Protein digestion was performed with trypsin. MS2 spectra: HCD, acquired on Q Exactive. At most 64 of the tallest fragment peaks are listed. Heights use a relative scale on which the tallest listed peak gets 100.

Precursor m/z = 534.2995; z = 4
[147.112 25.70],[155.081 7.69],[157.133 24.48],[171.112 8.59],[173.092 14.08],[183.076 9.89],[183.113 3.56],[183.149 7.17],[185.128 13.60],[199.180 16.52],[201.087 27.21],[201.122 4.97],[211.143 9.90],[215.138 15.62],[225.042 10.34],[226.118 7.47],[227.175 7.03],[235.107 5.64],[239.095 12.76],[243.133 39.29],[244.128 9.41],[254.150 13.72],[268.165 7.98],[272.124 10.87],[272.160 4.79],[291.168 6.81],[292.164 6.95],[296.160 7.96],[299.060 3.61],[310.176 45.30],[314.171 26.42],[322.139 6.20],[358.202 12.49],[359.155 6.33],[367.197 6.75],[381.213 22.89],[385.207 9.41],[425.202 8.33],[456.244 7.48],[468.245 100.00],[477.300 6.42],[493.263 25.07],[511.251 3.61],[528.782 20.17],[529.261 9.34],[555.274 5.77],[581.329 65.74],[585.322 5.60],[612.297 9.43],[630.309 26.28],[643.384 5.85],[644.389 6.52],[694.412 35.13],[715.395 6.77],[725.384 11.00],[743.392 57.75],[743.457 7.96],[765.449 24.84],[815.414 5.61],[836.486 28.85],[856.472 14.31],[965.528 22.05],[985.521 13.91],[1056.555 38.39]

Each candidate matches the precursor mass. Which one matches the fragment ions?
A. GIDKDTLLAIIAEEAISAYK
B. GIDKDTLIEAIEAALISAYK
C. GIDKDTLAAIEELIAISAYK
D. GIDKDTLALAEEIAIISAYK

The peptide is GIDKDTLIEAIEAALISAYK (B).

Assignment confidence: 90%
Peak identities:
468.245	y4
581.329	y5
743.392	b7
310.176	y2
243.133	internal-IE
1056.555	b10
694.412	y6
836.486	y8
201.087	internal-EA
314.171	internal-IEA
630.309	b6
147.112	y1
493.263	b9++
765.449	y7
157.133	internal-AI-CO
381.213	y3
965.528	y9
528.782	b10++
199.180	internal-LI-CO
215.138	internal-TL
856.472	b8
173.092	internal-EA-CO
985.521	b9
254.150	internal-ISA-H2O
185.128	internal-AI
725.384	b7-H2O
272.124	internal-EAA
183.076	internal-EA-H2O
612.297	b6-H2O
385.207	internal-AIEA
244.128	internal-DK
529.261	b5
171.112	b2
296.160	internal-IEA-H2O
227.175	internal-LI
292.164	y2-H2O
291.168	y5++
715.395	a7
359.155	internal-DKD
322.139	internal-SAY
235.107	internal-AY
585.322	b11++
201.122	internal-IS
272.160	internal-ISA
511.251	b5-H2O
183.113	internal-IS-H2O